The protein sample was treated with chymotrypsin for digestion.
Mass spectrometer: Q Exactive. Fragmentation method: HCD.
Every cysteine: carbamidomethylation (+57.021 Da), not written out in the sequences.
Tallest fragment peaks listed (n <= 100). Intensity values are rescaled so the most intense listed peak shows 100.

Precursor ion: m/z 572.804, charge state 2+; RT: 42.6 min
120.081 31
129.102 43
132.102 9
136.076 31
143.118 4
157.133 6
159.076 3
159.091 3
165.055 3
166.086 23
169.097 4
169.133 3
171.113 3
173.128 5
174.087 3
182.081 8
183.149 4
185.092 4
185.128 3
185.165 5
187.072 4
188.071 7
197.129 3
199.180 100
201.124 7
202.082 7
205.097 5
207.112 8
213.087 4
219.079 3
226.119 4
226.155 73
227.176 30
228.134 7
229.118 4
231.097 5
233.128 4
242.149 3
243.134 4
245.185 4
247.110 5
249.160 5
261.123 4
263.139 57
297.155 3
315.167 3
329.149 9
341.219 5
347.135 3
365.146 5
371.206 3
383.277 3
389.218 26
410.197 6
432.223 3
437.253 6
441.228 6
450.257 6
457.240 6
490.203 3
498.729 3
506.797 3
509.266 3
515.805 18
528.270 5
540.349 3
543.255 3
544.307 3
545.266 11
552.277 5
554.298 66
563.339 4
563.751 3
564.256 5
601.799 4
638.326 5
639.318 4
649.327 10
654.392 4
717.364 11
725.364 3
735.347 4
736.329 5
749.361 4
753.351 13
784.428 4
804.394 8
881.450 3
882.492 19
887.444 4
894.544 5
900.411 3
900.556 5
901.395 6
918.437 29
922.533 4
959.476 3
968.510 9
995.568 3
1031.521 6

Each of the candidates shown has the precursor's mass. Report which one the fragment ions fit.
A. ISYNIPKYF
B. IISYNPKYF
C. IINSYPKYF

Choice C, IINSYPKYF.

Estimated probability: 99%
Ions assigned: 166.086 y1 | 329.149 y2 | 457.240 y3 | 554.298 y4 | 717.364 y5 | 804.394 y6 | 918.437 y7 | 1031.521 y8 | 227.176 b2 | 341.219 b3 | 199.180 a2 | 297.155 int(INS-H2O) | 315.167 int(INS) | 347.135 int(NSY-H2O) | 365.146 int(NSY) | 389.218 int(YPK) | 120.081 imm. F | 136.076 imm. Y